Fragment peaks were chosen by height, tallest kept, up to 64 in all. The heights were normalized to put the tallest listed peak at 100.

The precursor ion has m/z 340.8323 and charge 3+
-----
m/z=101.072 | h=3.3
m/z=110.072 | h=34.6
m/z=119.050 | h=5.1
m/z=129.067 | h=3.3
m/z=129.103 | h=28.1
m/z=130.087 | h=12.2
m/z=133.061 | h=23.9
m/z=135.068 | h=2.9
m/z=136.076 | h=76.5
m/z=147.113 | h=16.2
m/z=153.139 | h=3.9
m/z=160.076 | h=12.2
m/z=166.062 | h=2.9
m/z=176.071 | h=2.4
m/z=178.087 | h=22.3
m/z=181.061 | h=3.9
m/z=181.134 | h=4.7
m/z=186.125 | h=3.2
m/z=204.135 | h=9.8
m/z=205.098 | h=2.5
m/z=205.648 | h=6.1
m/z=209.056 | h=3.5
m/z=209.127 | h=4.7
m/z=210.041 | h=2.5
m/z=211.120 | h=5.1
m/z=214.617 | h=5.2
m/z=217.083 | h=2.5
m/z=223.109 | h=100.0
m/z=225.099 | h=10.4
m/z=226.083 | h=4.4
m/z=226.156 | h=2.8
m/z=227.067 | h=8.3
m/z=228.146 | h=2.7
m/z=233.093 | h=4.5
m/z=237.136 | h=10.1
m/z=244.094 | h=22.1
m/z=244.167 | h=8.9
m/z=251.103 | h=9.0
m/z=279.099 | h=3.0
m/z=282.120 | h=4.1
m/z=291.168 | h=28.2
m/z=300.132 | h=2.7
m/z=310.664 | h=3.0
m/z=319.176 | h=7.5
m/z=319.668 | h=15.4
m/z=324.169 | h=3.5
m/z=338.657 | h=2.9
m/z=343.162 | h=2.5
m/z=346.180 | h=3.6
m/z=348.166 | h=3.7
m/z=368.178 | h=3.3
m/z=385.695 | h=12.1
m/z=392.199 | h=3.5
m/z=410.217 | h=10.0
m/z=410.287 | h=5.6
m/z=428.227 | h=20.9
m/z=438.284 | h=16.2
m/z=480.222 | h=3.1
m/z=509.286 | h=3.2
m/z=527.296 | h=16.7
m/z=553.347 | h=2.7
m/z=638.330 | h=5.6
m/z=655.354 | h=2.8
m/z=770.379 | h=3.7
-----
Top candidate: SYDQVHSGK
Estimated confidence: 99%
Modified residues: none
Theoretical neutral mass: 1019.4672 Da
Source protein: Peroxisomal acyl-coenzyme A oxidase 1 (ACOX1, Q15067)
Position in protein: 438-446
Species: Homo sapiens
Order not shown by the fragments: S1-Y2
Annotated peaks:
147.113 → y1
204.135 → y2
291.168 → y3
428.227 → y4
214.617 → y4++
527.296 → y5
655.354 → y6
770.379 → y7
385.695 → y7++
251.103 → b2
129.103 → y1-H2O
130.087 → y1-NH3
186.125 → y2-H2O
410.217 → y4-H2O
509.286 → y5-H2O
638.330 → y6-NH3
319.176 → y6-H2O++
319.668 → y6-NH3++
233.093 → b2-H2O
223.109 → a2
225.099 → int HS
237.136 → int VH
244.094 → int DQ
279.099 → int YD
282.120 → int HSG
324.169 → int VHS
343.162 → int DQV
480.222 → int DQVH
101.072 → imm. Q
110.072 → imm. H
136.076 → imm. Y

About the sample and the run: The sample was prepared from Homo sapiens. Recorded for this sample: method: Q Exactive, LC-MS/MS. Cleavage enzyme: trypsin. The technique used to fragment the peptides was HCD.